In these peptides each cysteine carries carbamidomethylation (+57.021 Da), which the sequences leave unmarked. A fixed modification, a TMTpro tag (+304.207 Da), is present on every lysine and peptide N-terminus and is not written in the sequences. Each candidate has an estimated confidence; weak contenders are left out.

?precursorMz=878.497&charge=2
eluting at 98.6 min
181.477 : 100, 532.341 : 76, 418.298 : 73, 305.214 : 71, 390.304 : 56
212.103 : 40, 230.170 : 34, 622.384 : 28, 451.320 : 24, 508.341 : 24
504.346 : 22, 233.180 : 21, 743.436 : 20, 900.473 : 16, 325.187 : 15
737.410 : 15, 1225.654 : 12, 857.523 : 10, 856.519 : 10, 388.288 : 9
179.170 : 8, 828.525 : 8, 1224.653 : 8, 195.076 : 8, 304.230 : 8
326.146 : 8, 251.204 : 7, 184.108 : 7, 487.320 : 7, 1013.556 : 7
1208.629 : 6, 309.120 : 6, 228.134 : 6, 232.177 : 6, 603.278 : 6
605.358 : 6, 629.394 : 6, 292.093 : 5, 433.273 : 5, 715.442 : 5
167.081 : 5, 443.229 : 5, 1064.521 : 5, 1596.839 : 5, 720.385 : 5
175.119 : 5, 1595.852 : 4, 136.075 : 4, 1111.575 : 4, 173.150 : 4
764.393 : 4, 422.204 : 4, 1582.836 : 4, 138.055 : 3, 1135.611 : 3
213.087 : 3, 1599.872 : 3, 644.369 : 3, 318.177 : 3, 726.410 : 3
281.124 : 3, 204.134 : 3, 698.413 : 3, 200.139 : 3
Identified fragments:
* 451.320 = y1
* 508.341 = y2
* 622.384 = y3
* 737.410 = y4
* 900.473 = y5
* 1013.556 = y6
* 1224.653 = y8
* 418.298 = b1
* 532.341 = b2
* 629.394 = b3
* 743.436 = b4
* 856.519 = b5
* 605.358 = y3-NH3
* 720.385 = y4-NH3
* 726.410 = b4-NH3
* 390.304 = a1
* 504.346 = a2
* 715.442 = a4
* 828.525 = a5
* 184.108 = int(NP-CO)
* 200.139 = int(NL-CO)
* 212.103 = int(NP)
* 228.134 = int(NL)
* 325.187 = int(PNL)
* 326.146 = int(NPN)
* 603.278 = int(PNLYD)
* 136.075 = immonium Y
* 305.214 = intact tag
* 857.523 = b5 iso1
* 1225.654 = y8 iso1
Potential peptides:
1) LNPNLYDNGK, probability 99%
Modified residues: only the fixed ones
Elemental formula: C66[13C]14H128N16[15N]4O23
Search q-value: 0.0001
Precursor neutral mass: 1754.979 Da

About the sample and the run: The study's record names Homo sapiens and Mus musculus. Cleaved with trypsin. Fragment spectra were generated by HCD and measured on Orbitrap Eclipse.